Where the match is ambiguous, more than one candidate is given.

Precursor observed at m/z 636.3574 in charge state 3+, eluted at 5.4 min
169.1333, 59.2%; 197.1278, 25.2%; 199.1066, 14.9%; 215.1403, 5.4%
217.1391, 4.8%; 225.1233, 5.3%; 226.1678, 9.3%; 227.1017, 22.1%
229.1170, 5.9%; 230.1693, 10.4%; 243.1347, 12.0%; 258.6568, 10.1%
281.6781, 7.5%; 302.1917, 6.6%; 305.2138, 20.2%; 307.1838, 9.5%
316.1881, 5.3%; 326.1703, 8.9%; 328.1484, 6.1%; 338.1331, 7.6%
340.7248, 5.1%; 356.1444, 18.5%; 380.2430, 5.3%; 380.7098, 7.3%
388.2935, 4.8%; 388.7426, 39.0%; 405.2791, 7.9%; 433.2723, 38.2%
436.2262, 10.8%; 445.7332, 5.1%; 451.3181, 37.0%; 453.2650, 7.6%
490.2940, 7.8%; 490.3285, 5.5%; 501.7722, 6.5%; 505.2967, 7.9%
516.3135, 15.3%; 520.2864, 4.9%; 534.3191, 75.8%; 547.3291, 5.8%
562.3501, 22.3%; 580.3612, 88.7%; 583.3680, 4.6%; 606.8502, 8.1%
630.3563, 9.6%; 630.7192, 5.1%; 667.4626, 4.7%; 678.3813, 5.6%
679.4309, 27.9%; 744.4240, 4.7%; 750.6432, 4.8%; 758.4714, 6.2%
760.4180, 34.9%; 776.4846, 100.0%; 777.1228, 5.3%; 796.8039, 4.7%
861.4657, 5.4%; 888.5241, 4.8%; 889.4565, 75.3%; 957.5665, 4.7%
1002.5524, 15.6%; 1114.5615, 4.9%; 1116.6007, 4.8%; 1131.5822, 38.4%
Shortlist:
1) [TMTpro]-QTPEELEPVEK[TMTpro] | confident
Modifications: a TMTpro tag on the N-terminus and a TMTpro tag on K11
Molecular formula: C72[13C]14H141N15[15N]4O28
Calculated monoisotopic mass: 1906.0545 Da
Mass error: -2.1 ppm
Intensity explained: 82%
Backbone bonds with an ion: 9 of 10
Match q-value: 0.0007
Source protein: Microtubule-associated protein 1B (MAP1B, P46821)
Position in protein: 907-917
Protein's organism: Homo sapiens
Observed mass: 1906.050 Da
Cleavage: one end was not made by the enzyme
Order not fixed by the main ion series: P3-E4
Interpreted peaks: 451.3181 y(1); 580.3612 y(2); 679.4309 y(3); 776.4846 y(4); 388.7426 y(4)^2; 453.2650 y(5)^2; 433.2723 b(1); 534.3191 b(2); 760.4180 b(4); 889.4565 b(5); 1002.5524 b(6); 1131.5822 b(7); 562.3501 y(2)-18; 281.6781 y(2)-18^2; 758.4714 y(4)-18; 516.3135 b(2)-18; 1114.5615 b(7)-17; 405.2791 a(1); 861.4657 a(5); 630.3563 p-18^3; 169.1333 internal-PV-28; 197.1278 internal-PV; 199.1066 internal-TP; 215.1403 internal-EL-28; 225.1233 internal-EL-18; 227.1017 internal-PE; 229.1170 internal-VE; 243.1347 internal-EL; 326.1703 internal-EPV; 328.1484 internal-TPE; 338.1331 internal-PEE-18; 356.1444 internal-PEE; 305.2138 whole tag

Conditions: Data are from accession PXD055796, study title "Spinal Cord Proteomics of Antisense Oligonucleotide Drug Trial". Taxonomy: Homo sapiens. Conditions of this sample: run type: fraction series; material: spinal cord tissue; extract: high-pH reversed-phase peptide fraction; fraction: 43. Digested with trypsin. Recorded with HCD fragmentation (instrument: Orbitrap Astral).